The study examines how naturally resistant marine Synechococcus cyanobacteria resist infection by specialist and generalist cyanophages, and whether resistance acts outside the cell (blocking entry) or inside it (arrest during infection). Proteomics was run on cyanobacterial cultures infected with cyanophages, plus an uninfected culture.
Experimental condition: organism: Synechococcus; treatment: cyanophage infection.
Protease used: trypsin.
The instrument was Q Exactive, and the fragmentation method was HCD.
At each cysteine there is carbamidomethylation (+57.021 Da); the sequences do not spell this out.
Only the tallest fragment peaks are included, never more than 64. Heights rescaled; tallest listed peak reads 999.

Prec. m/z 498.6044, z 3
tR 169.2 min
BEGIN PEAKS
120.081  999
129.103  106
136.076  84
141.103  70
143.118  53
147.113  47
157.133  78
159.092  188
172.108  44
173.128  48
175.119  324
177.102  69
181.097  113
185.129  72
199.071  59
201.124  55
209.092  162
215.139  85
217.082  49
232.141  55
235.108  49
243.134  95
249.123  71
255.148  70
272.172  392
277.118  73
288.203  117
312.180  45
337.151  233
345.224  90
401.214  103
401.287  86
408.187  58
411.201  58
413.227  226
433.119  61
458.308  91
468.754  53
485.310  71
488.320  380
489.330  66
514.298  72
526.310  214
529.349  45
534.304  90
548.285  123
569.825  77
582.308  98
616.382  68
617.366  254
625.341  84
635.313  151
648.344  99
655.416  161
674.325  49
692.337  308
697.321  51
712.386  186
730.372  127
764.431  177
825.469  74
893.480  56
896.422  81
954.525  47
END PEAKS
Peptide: SKANLSEFESLLR
Probability correct: 99%
Mods: none; Intensity explained: 34%; Bonds covered: 9 of 12; Stretches of unproven order: S1-N4
Matched peaks:
- immonium F, 120.081
- y1, 175.119
- y2, 288.203
- b4, 401.214
- y3, 401.287
- y4, 488.320
- b5, 514.298
- y5, 617.366
- b7, 730.372
- y6, 764.431
- y7, 893.480